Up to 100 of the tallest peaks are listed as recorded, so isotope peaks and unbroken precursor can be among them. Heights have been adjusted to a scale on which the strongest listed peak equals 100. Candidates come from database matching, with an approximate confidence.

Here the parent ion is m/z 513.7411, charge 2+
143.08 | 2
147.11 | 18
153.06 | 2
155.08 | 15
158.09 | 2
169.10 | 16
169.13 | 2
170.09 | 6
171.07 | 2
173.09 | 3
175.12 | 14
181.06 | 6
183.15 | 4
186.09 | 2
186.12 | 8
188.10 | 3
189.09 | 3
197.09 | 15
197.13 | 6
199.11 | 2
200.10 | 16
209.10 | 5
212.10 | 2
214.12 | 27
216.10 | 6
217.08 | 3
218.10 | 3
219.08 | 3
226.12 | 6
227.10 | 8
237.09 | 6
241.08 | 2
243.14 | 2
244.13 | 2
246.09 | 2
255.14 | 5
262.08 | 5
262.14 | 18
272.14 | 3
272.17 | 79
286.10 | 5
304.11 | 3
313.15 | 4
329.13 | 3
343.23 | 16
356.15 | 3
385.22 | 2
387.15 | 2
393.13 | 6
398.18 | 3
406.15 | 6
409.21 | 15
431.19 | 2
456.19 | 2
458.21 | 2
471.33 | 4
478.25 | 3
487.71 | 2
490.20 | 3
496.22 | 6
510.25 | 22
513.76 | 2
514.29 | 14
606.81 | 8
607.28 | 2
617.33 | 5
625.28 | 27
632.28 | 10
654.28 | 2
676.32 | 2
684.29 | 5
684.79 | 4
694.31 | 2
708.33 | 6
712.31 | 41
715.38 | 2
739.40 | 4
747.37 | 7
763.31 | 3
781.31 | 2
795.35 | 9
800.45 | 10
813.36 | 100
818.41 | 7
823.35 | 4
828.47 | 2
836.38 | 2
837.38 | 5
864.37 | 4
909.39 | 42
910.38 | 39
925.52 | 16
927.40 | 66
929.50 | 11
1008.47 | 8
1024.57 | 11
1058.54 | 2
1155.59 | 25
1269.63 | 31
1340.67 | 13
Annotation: [(147.11, "y1"), (171.07, "internal TS-H2O"), (186.12, "a2"), (188.10, "internal NT-CO"), (189.09, "internal TS"), (197.09, "b2-NH3"), (214.12, "b2"), (216.10, "internal NT"), (217.08, "internal DT"), (244.13, "y2-H2O"), (262.14, "y2"), (286.10, "internal TSD-H2O"), (304.11, "internal TSD"), (398.18, "y7-H2O^2"), (409.21, "y3"), (510.25, "y4"), (625.28, "y5"), (712.31, "y6"), (795.35, "y7-H2O"), (813.36, "y7"), (909.39, "y8-H2O"), (910.38, "y8-NH3"), (927.40, "y8")]
Putative peptide: VNTSDTFDK [99%]
Formula: C43H67N11O18; Error: +1.1 ppm; Intensity explained: 47%; Backbone bonds with an ion: 8 of 8; Protein match: Lipopolysaccharide-responsive and beige-like anchor protein (LRBA, P50851); Termini: one end was not made by the enzyme

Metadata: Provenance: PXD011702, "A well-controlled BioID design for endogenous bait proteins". The sample was obtained from Homo sapiens. Recorded for this sample: strain: HCT116; material: cells; treatment: doxorubicin and biotin; dose: doxorubicin 1 µM; biotin 50 µM; time: 24 h; medium: McCoy's 5A with dialyzed FBS; extract: streptavidin enrichment of biotinylated proteins. Proteins were digested with trypsin. The experiment used Q Exactive as its mass spectrometer. Multiply charged fragments may be listed at their singly charged m/z, since the data were charge-deconvoluted.